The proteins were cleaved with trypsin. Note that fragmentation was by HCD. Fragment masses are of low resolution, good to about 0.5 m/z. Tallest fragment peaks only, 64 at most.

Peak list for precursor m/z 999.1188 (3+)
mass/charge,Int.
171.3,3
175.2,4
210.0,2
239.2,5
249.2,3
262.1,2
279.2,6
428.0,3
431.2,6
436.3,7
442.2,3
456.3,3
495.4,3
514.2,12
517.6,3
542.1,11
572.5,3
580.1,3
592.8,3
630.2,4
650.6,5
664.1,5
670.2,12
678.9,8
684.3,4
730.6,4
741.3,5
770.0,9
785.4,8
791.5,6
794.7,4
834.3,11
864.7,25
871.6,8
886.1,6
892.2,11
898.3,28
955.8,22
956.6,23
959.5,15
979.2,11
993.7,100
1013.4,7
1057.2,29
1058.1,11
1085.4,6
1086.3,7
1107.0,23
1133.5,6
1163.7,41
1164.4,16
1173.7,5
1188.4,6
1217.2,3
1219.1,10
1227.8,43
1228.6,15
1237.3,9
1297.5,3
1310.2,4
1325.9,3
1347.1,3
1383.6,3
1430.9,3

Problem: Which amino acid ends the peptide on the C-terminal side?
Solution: Arginine (R)

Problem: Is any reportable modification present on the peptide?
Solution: No, nothing to report.

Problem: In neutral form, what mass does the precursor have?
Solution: Applying (m/z − 1.00728) × 3 yields 2994.335 Da.

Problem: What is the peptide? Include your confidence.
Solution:
#1 MGDTHQNVSDNEERFSNYPMVLGAQR (99%)

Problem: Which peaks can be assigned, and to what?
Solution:
175.2	y1
431.2	y4
436.3	y8 2+
442.2	b8 2+
542.1	b5
670.2	b6
770.0	y13 2+
834.3	y14 2+
864.7	y22 3+
871.6	y8
955.8	y16 2+ or y25 3+
1013.4	y17 2+
1057.2	y18 2+
1085.4	b10
1107.0	y19 2+
1163.7	y20 2+
1227.8	y21 2+